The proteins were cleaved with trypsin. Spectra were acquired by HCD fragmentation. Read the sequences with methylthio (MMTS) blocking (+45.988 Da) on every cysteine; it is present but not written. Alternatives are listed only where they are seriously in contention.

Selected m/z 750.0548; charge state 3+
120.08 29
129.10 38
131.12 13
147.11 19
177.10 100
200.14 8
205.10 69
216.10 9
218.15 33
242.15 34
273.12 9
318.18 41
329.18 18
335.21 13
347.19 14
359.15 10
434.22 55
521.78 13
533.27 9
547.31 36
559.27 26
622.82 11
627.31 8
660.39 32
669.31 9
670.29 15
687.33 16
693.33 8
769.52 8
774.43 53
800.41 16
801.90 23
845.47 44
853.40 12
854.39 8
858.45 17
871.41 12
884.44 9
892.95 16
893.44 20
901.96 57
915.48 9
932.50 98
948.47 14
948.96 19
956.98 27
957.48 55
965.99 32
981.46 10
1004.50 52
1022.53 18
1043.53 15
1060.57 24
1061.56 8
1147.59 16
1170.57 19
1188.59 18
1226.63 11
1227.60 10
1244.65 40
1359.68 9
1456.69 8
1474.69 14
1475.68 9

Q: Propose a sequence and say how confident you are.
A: GFIQSLKDDPSQSANLLSEAK (99%)

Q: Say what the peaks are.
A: 147.11 [y1], 218.15 [y2], 347.19 [y3], 434.22 [y4], 547.31 [y5], 660.39 [y6], 774.43 [y7], 845.47 [y8], 932.50 [y9], 1060.57 [y10], 1147.59 [y11], 1244.65 [y12], 622.82 [y12^2], 1359.68 [y13], 801.90 [y15^2], 858.45 [y16^2], 901.96 [y17^2], 965.99 [y18^2], 1022.53 [y19^2], 205.10 [b2], 318.18 [b3], 533.27 [b5], 1004.50 [b9], 1188.59 [b11], 129.10 [y1-18], 200.14 [y2-18], 329.18 [y3-18], 915.48 [y9-17], 1043.53 [y10-17], 521.78 [y10-18^2], 1226.63 [y12-18], 892.95 [y17-18^2], 893.44 [y17-17^2], 956.98 [y18-18^2], 957.48 [y18-17^2], 1170.57 [b11-18], 693.33 [b13-18^2], 1456.69 [b14-18], 177.10 [a2], 216.10 [internal QS], 242.15 [internal IQ], 273.12 [internal SAN], 359.15 [internal KDD], 120.08 [imm(F)]

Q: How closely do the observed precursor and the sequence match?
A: The m/z should be 750.0534 in theory, so the error is +1.9 ppm.

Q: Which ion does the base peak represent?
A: Peak m/z 177.10 -> a2: the first 2 residues (GF), charge 1+, minus CO.

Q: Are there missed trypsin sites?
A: 1, after K7.

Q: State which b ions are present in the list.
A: b2, b3, b5, b9 and b11.